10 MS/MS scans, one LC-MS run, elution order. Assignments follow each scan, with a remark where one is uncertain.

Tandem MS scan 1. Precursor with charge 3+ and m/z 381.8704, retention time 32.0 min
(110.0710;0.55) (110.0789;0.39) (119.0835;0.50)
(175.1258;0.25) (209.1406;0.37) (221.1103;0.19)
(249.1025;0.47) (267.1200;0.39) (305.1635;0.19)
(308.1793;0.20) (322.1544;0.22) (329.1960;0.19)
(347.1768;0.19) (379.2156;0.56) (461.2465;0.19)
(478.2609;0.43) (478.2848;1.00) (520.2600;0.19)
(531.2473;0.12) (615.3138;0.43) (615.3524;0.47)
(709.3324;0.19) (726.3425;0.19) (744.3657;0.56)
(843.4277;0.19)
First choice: TQAVEHVGFR (0.80)
Assigned peaks: {"y3": 379.22, "y4": 478.28, "y6": 744.37, "y2-NH3": 305.16, "y4-NH3": 461.25, "imm(H)": 110.07}

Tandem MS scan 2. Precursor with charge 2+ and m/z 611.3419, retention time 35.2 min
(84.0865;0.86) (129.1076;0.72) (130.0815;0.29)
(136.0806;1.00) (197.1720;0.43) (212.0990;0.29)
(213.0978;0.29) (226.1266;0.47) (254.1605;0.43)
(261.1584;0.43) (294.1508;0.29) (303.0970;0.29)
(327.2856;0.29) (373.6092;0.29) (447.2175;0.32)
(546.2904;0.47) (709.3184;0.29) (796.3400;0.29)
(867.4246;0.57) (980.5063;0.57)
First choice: KIIASYVGENK (0.99)
Assigned peaks: {"y2": 261.16, "y4": 447.22, "y5": 546.29, "y8": 867.42, "y9": 980.51}

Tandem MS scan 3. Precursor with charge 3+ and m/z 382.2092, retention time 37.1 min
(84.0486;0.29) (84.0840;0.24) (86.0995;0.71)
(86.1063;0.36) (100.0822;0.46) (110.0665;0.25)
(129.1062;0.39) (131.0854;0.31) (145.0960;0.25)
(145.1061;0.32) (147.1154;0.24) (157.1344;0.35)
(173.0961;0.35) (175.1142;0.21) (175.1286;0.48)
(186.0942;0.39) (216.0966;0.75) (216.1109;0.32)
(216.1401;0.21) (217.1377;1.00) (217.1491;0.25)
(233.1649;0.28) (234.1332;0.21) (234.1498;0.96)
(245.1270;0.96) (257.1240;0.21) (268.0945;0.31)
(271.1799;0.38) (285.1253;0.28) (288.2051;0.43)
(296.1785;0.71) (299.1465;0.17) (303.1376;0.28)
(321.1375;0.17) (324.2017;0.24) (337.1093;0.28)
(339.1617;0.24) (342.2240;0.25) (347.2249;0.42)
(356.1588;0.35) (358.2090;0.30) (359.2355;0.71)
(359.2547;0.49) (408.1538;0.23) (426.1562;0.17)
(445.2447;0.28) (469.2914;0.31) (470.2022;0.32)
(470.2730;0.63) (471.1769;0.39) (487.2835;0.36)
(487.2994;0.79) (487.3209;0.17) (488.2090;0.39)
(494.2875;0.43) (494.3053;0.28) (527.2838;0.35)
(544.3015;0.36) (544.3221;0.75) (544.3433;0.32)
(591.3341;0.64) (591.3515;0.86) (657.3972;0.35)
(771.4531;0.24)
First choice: SQSANLGQAIR (0.99)
Assigned peaks: {"y2": 288.21, "y3": 359.24, "y4": 487.30, "y5": 544.32, "y6": 657.40, "y7": 771.45, "b2": 216.10, "b5": 488.21, "y2-NH3": 271.18, "y4-H2O": 469.29, "y4-NH3": 470.27, "y5-NH3": 527.28, "b4-H2O": 356.16, "b5-H2O": 470.20, "b5-NH3": 471.18, "int GQA": 257.12}

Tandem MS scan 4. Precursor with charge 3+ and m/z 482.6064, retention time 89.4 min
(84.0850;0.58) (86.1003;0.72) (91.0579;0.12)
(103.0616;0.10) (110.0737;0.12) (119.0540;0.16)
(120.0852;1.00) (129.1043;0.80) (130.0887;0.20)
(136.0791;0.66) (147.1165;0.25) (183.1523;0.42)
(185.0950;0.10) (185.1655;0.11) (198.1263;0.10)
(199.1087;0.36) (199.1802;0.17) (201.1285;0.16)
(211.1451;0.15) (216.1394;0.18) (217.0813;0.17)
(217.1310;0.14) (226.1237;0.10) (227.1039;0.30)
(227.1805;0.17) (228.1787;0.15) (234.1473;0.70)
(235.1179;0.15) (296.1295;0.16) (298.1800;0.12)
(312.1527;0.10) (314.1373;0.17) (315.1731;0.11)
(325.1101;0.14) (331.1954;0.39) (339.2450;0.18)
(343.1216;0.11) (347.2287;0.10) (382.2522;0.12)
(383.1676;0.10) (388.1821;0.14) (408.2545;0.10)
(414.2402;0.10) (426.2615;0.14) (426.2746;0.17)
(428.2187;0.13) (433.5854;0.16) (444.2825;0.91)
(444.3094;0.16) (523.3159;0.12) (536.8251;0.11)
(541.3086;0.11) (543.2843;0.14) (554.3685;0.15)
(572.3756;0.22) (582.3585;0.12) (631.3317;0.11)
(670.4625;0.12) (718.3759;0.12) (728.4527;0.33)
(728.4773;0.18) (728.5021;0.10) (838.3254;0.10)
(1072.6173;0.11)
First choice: FPESSGIGVKPISK (0.85)
Assigned peaks: {"y2": 234.15, "y3": 347.23, "y4": 444.28, "y5": 572.38, "y7": 728.48, "y11": 1072.62, "y11++": 536.83, "y13+++": 433.59, "y1-NH3": 130.09, "y4-H2O": 426.27, "y5-H2O": 554.37, "a2": 217.13, "int PES": 314.14}

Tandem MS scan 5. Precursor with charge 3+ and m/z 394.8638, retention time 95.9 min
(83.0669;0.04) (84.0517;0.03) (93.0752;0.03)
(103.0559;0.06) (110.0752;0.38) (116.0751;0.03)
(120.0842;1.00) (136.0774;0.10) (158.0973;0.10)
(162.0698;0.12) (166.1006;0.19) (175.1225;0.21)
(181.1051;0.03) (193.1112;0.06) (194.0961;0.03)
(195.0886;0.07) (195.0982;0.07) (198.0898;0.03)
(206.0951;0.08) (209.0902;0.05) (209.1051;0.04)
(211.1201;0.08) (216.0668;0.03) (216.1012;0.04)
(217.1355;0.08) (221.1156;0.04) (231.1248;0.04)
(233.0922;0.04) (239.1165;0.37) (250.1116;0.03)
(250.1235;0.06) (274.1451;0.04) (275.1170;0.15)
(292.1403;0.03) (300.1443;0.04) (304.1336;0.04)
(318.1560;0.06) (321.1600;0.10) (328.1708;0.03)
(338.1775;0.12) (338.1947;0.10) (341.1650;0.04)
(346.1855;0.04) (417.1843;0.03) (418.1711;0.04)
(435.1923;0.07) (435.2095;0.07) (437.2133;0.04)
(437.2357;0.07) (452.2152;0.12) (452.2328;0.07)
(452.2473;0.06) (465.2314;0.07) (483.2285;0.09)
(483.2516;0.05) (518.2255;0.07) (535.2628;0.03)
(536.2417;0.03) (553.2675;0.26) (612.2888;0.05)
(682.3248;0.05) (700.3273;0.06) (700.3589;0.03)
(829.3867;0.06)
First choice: HTPFFTNYR (0.85)
Assigned peaks: {"y2": 338.18, "y3": 452.23, "y4": 553.27, "y5": 700.33, "b2": 239.12, "b4": 483.23, "y2-NH3": 321.16, "y3-NH3": 435.19, "y4-H2O": 535.26, "y4-NH3": 536.24, "y5-H2O": 682.32, "y6-H2O": 829.39, "b3-H2O": 318.16, "b4-H2O": 465.23, "b5-H2O": 612.29, "a2": 211.12, "imm(Y)": 136.08}

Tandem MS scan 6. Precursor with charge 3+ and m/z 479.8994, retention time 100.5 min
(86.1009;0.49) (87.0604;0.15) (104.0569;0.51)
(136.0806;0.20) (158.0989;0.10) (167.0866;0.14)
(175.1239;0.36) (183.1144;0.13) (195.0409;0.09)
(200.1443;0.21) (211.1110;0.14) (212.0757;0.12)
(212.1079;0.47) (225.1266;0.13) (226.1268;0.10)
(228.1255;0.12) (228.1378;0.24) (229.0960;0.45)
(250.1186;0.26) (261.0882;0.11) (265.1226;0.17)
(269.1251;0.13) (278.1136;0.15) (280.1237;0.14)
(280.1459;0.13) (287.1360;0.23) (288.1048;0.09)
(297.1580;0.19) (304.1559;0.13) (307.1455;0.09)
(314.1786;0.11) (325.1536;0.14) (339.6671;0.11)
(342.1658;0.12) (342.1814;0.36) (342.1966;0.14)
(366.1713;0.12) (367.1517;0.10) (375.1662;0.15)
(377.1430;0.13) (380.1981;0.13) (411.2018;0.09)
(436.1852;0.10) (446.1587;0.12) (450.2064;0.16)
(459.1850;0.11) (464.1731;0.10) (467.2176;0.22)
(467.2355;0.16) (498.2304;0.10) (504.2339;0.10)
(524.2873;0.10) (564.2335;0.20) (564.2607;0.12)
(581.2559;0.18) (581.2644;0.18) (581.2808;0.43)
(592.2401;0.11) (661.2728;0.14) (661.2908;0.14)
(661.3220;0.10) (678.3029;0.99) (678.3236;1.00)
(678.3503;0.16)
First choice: INNLSSMPNYER (0.99)
Assigned peaks: {"y2": 304.16, "y3": 467.22, "y4": 581.26, "y5": 678.32, "y5++": 339.67, "b2": 228.14, "b3": 342.18, "y2-NH3": 287.14, "y3-NH3": 450.21, "y4-NH3": 564.23, "y5-NH3": 661.29, "b2-NH3": 211.11, "b3-NH3": 325.15, "b5-H2O": 524.29, "a3": 314.18, "int PNY": 375.17}

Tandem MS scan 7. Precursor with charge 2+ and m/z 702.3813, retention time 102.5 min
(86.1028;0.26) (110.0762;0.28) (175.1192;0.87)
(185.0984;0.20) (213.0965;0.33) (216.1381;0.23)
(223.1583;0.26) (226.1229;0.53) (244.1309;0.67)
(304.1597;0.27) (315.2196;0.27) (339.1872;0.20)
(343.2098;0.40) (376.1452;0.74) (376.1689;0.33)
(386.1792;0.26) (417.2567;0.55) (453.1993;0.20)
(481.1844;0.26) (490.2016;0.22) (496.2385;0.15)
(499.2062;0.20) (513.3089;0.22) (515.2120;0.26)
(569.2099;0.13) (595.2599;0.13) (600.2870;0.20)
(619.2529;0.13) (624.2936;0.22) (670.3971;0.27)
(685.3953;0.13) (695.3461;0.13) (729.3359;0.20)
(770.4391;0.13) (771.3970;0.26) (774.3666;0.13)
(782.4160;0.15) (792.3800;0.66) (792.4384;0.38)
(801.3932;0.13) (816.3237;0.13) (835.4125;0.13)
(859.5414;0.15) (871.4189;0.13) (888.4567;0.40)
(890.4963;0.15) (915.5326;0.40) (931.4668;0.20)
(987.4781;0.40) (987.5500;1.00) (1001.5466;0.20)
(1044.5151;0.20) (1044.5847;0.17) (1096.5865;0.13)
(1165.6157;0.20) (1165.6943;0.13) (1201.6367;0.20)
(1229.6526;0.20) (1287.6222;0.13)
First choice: VSGVIRPYDIER (0.90)
Assigned peaks: {"y1": 175.12, "y2": 304.16, "y5": 695.35, "y6": 792.38, "b3": 244.13, "b11": 1229.65, "y6-H2O": 774.37, "y7-NH3": 931.47, "b3-H2O": 226.12, "a3": 216.14}

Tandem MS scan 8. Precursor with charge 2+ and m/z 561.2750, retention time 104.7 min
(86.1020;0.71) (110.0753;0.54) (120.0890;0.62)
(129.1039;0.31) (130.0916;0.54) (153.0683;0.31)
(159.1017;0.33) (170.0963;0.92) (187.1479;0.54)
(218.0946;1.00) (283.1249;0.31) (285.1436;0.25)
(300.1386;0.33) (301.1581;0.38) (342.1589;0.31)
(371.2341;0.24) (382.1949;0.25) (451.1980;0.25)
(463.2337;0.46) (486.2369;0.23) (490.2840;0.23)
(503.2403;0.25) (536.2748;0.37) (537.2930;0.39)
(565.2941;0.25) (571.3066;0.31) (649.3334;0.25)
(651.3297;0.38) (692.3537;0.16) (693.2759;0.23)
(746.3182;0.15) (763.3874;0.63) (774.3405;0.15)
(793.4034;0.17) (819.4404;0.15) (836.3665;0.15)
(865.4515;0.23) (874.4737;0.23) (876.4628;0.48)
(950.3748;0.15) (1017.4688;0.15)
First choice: NMLNSVNAMK (0.90)
Assigned peaks: {"y4": 463.23, "y6": 649.33, "y7": 763.39, "y7++": 382.19, "y8": 876.46, "y1-H2O": 129.10, "a2": 218.09}

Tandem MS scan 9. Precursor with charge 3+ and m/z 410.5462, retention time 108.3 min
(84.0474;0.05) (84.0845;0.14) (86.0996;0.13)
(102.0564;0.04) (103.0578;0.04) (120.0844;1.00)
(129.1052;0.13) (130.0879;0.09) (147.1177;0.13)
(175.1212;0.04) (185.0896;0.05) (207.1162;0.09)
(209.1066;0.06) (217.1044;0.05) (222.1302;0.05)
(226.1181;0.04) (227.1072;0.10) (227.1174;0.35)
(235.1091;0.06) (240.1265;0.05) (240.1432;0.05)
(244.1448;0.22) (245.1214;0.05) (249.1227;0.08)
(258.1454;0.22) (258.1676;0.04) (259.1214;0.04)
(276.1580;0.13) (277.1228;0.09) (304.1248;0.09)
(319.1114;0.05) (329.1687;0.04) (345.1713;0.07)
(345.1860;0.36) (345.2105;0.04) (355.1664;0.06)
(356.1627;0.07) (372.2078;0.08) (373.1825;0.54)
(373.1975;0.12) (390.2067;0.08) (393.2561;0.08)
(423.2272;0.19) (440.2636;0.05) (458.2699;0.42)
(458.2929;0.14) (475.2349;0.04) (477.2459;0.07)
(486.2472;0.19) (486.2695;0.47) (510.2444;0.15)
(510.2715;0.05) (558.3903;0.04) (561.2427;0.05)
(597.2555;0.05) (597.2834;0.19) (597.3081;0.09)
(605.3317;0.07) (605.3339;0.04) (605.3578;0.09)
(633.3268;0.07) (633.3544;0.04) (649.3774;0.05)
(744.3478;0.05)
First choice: SREIFSSFEK (0.99)
Assigned peaks: {"y2": 276.16, "y3": 423.23, "y5": 597.28, "y6": 744.35, "b2": 244.14, "b3": 373.18, "b4": 486.27, "b5": 633.33, "y1-NH3": 130.09, "y2-H2O": 258.15, "b2-NH3": 227.12, "b3-H2O": 355.17, "b3-NH3": 356.16, "a3": 345.19, "a4": 458.27, "imm(E)": 102.06}

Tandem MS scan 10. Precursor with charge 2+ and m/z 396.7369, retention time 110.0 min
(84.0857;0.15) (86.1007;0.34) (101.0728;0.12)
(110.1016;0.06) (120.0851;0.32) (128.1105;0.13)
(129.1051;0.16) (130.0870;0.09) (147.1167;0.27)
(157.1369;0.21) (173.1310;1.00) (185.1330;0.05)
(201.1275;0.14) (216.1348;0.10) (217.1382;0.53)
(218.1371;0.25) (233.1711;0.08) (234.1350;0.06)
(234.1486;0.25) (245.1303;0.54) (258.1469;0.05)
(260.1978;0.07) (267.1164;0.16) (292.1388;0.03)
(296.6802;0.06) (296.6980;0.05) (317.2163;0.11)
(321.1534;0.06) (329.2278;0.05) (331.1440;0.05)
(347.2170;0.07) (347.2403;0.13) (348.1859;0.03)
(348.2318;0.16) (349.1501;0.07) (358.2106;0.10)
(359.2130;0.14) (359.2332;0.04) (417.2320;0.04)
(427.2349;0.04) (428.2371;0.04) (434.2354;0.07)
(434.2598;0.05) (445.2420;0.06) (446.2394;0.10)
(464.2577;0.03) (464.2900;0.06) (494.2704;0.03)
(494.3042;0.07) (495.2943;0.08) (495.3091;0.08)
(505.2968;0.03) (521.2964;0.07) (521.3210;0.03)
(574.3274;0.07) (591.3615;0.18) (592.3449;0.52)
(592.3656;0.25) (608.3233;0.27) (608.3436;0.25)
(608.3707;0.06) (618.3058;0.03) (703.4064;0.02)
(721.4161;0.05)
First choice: ALSGFGLK (0.90)
Assigned peaks: {"y2": 260.20, "y3": 317.22, "y4": 464.29, "y6": 608.34, "y7": 721.42, "y1-NH3": 130.09, "y7-H2O": 703.41}

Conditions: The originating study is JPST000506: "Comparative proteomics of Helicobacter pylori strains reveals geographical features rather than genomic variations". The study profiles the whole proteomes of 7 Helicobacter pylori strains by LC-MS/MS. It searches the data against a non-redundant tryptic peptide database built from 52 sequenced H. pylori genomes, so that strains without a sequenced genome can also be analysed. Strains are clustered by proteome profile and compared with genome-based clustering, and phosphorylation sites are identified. Digestion was done with trypsin.